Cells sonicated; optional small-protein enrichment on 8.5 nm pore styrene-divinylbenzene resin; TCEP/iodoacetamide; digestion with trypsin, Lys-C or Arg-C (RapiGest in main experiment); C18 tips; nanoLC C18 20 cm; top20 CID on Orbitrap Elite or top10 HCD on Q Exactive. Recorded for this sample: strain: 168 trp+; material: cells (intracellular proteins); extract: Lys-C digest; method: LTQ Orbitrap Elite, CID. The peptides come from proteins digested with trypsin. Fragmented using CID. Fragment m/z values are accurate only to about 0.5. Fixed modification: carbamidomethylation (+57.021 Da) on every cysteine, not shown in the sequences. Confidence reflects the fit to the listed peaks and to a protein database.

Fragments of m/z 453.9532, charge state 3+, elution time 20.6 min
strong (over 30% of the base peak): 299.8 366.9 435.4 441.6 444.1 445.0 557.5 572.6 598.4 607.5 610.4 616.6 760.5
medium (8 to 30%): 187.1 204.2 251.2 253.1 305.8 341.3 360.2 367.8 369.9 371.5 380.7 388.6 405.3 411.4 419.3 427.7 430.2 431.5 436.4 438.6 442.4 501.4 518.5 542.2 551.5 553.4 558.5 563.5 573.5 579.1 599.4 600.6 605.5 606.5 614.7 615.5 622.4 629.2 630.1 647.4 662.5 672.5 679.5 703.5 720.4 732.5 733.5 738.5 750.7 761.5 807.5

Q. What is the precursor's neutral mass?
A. First m/z − 1.00728, then × 3: 1358.838 Da.

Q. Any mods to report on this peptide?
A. No, none.

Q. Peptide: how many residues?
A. 14 residues.

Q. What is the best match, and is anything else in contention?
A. KPVILAGAGVLHGK
Chance of being right: 99%

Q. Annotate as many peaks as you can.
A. y2 at 204.2 | y3 at 341.3 | y5 at 553.4 | y6 at 610.4 | y8 at 738.5 | y8 2+ at 369.9 | y11 2+ at 518.5 | y13 2+ at 616.6 | b5 at 551.5 | b7 at 679.5 | b9 at 807.5 | b12 2+ at 579.1 | b13 2+ at 607.5 | y2-NH3 at 187.1 | b8-H2O at 732.5 | b8-H2O 2+ at 366.9 | b10-H2O 2+ at 445.0 | b13-H2O 2+ at 598.4 | y9 2+ or b13 3+ at 405.3

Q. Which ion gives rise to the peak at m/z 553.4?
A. At m/z 553.4 the ion is y5, which denotes the last 5 residues (VLHGK), charge 1+.

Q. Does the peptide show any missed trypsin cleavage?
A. None.

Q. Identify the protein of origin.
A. Acetolactate synthase large subunit (ilvB, P37251), residues 219 to 232.

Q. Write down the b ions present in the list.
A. b5, b7, b9, b12 and b13.